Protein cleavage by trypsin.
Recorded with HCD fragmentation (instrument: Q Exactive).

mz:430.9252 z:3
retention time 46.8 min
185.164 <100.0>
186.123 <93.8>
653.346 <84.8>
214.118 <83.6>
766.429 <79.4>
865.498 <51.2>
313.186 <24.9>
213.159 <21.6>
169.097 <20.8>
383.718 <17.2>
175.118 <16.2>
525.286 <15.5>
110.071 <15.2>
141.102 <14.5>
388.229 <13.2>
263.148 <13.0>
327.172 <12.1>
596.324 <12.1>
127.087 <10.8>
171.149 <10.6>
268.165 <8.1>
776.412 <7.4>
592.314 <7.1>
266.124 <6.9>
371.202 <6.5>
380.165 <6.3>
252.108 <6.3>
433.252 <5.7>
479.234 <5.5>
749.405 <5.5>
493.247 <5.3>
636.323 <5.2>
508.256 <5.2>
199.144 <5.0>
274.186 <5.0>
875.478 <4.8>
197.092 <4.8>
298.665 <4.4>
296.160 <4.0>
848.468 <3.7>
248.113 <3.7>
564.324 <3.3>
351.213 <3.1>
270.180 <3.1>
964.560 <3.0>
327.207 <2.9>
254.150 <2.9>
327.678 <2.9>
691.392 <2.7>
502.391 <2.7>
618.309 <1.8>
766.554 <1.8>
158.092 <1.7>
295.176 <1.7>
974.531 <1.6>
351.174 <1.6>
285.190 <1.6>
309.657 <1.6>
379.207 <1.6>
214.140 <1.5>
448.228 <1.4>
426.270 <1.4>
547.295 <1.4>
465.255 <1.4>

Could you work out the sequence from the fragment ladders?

Converting the precursor at m/z 430.9252 (3+) to neutral mass gives 1289.754 Da.

y ladder as read from the C-terminus, with water plus a proton (19.018) as the base:
y1 175.118: +156.100 = R
y2 274.186: +99.068 = V
y3 388.229: +114.043 = N
y4 525.286: +137.057 = H
y5 596.324: +71.038 = A
y6 653.346: +57.022 = G
y7 766.429: +113.083 = L/I
y8 865.498: +99.069 = V
y9 964.560: +99.062 = V
Spacing between the final y ion and MH+: 326.20 = a gap of unknown composition

b ions, from the N-terminus, starting at a proton (1.007):
b2 213.159: +212.152 = a gap consistent with L/I + V
b4 426.270: +213.111 = a gap consistent with G + R, or N + V

Across the two ladders, b 213.159 to the complement of y 964.560: 114.05 = N

Sequence with mass gaps: <212.152>NVVLGAHNVR. I and L are not distinguished.

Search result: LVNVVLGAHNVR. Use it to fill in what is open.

- LV: calculated 212.152, observed 212.152
Calculated mass 1289.757 Da; observed 1289.754 Da.

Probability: 99%
Labelled peaks: y1 (175.118) | y2 (274.186) | y3 (388.229) | y4 (525.286) | y4++ (263.148) | y5 (596.324) | y5++ (298.665) | y6 (653.346) | y7 (766.429) | y7++ (383.718) | y8 (865.498) | y8++ (433.252) | y9 (964.560) | b2 (213.159) | b4 (426.270) | y1-NH3 (158.092) | y3-NH3 (371.202) | y4-NH3 (508.256) | y6-NH3 (636.323) | y7-NH3 (749.405) | y8-NH3 (848.468) | a2 (185.164) | VV-CO internal (171.149) | VN-CO internal (186.123) | VV internal (199.144) | VN internal (214.118) | HN internal (252.108) | GAH internal (266.124) | VLG internal (270.180) | VNV internal (313.186) | HNV internal (351.174) | LGAH internal (379.207) | GAHN internal (380.165) | immonium H (110.071)